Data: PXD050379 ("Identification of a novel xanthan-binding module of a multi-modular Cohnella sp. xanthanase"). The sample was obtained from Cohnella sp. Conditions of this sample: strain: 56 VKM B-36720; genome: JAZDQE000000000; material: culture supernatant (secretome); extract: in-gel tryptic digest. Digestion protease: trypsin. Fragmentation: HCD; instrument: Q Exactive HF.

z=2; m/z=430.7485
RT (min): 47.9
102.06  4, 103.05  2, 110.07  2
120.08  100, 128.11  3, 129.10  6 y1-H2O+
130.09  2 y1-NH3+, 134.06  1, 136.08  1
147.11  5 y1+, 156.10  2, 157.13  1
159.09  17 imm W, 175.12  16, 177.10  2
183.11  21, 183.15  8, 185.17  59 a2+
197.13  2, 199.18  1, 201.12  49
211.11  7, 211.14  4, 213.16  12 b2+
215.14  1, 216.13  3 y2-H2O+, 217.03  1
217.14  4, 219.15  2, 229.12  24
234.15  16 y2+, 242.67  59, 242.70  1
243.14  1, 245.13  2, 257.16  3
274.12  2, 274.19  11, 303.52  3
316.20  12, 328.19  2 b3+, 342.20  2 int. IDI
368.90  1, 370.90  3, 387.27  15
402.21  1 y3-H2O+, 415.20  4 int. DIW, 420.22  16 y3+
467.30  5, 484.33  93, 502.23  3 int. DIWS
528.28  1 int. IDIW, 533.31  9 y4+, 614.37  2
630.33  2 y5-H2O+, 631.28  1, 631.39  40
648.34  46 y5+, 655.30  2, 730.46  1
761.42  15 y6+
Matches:
#1 VIDIWSK - high, 99%
Elemental formula: C41H65N9O11 | Mass error: +2.4 ppm | Share of listed intensity explained: 30% | Bonds covered: 6 of 6 | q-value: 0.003 | Observed mass: 859.482 Da